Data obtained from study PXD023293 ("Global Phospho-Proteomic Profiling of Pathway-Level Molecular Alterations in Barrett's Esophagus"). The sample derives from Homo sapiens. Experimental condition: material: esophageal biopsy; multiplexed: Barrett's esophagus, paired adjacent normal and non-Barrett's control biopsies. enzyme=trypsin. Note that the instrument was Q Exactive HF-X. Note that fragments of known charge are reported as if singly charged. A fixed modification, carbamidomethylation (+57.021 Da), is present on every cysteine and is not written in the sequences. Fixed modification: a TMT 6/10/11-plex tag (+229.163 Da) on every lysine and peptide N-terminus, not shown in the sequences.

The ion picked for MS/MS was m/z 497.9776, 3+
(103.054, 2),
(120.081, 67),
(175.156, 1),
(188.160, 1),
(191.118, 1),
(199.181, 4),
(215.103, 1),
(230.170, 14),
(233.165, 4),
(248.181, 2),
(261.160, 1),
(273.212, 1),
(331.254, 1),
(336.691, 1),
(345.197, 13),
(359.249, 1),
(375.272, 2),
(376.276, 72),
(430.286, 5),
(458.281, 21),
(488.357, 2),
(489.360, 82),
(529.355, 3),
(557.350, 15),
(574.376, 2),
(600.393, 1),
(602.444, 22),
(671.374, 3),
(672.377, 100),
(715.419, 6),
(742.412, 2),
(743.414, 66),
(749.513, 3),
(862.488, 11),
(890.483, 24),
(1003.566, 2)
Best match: DLVDAFLLK, secure, 99%
PTMs: only the fixed ones
Explained intensity: 95%
Organism: Homo sapiens
Observed mass: 1490.911 Da
Order taken from the database: none
Ions assigned:
(103.054, 2) [unknown],
(120.081, 67) [imm. F],
(175.156, 1) [unknown],
(188.160, 1) [unknown],
(191.118, 1) [unknown],
(199.181, 4) [unknown],
(215.103, 1) [int VD],
(230.170, 14) [intact tag],
(233.165, 4) [int FL-CO],
(248.181, 2) [unknown],
(261.160, 1) [int FL],
(273.212, 1) [unknown],
(331.254, 1) [unknown],
(336.691, 1) [unknown],
(345.197, 13) [b1],
(359.249, 1) [y1-NH3],
(375.272, 2) [unknown],
(376.276, 72) [y1],
(430.286, 5) [a2],
(458.281, 21) [b2],
(488.357, 2) [unknown],
(489.360, 82) [y2],
(529.355, 3) [a3],
(557.350, 15) [b3],
(574.376, 2) [unknown],
(600.393, 1) [unknown],
(602.444, 22) [y3],
(671.374, 3) [unknown],
(672.377, 100) [b4],
(715.419, 6) [a5],
(742.412, 2) [unknown],
(743.414, 66) [b5],
(749.513, 3) [y4],
(862.488, 11) [a6],
(890.483, 24) [b6],
(1003.566, 2) [b7]